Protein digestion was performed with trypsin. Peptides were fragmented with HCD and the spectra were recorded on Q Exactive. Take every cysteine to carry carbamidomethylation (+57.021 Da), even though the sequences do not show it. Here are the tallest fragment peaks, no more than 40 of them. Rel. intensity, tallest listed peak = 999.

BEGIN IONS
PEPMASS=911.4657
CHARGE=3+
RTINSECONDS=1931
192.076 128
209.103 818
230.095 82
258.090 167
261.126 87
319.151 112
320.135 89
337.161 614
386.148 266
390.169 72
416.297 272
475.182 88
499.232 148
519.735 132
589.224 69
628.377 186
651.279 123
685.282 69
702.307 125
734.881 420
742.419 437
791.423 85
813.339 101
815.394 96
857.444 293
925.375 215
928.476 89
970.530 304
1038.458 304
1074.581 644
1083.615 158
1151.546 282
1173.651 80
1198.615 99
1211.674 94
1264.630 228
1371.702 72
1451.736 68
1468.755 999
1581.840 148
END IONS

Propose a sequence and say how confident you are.
AHQPFDDNLLLPCQIIDNPDKLR (confident)

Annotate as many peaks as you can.
209.103 = b2, 230.095 = PC-CO internal, 258.090 = PC internal, 319.151 = b3-H2O, 320.135 = b3-NH3, 337.161 = b3, 386.148 = PCQ internal, 416.297 = y3, 475.182 = PFDD internal, 499.232 = LPCQ internal, 519.735 = b9 2+, 589.224 = PFDDN internal, 628.377 = y5, 702.307 = PFDDNL internal, 734.881 = y12 2+, 742.419 = y6, 791.423 = y13 2+, 857.444 = y7, 925.375 = b8, 970.530 = y8, 1038.458 = b9, 1083.615 = y9, 1151.546 = b10, 1198.615 = y20 2+, 1211.674 = y10, 1264.630 = b11, 1371.702 = y11, 1451.736 = y12-NH3, 1468.755 = y12, 1581.840 = y13

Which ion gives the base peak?
The signal at m/z 1468.755 corresponds to y12, namely the last 12 residues (PCQIIDNPDKLR), charge 1+.

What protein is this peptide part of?
Fe-S oxidoreductase (COPRO5265_1239, B5Y9U8, Coprothermobacter proteolyticus), residues 376 to 398.

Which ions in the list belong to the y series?
y3, y5, y6, y7, y8, y9, y10, y11, y12, y13 and y20.